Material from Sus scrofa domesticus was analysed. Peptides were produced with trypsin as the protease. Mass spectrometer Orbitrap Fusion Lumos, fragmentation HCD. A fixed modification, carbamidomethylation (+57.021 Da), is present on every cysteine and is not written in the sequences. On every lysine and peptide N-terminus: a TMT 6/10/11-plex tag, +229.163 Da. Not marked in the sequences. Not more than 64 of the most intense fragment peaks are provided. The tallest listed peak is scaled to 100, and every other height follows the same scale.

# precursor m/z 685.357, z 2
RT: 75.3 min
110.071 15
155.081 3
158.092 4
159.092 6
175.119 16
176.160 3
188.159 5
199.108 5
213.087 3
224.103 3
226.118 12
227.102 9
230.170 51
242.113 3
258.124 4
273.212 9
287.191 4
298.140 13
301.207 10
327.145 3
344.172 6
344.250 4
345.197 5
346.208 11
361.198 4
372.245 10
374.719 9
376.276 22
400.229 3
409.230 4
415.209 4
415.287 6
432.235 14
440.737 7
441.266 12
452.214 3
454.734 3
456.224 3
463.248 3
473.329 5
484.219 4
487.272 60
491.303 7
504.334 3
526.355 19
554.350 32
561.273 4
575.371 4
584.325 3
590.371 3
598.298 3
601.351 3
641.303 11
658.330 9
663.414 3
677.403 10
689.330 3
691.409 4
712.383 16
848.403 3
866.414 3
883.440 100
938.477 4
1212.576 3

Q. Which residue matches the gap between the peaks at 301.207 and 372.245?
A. Peak-to-peak difference 71.038; matches alanine (A), residue mass 71.037.

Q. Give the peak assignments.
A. 175.119 (y1 +R), 361.198 (y2 +W), 432.235 (y3 +A), 561.273 (y4 +E), 658.330 (y5 +P), 883.440 (y7 +PQ), 301.207 (b1 +A), 372.245 (b2 +A), 487.272 (b3 +D), 584.325 (b4 +P), 712.383 (b5 +Q), 938.477 (b7 +PE), 158.092 (y1-NH3), 344.172 (y2-NH3), 415.209 (y3-NH3), 641.303 (y5-NH3), 866.414 (y7-NH3), 273.212 (a1), 344.250 (a2), 199.108 (internal PE-CO), 213.087 (internal DP), 226.118 (internal PQ), 227.102 (internal PE), 258.124 (internal AW), 298.140 (internal PEA), 452.214 (internal PQPE), 484.219 (internal PEAW), 159.092 (imm W), 230.170 (cleaved tag)

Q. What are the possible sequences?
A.
- AADPQPEAWR (very strong, 99%)
Likely also present: GPGLHGCQPGSVSVDK/3 at m/z 685.04, with 376.276 (y1), 441.266 (b3), 491.303 (y2), 554.350 (b4), 590.371 (y3), 677.403 (y4), 691.409 (b5)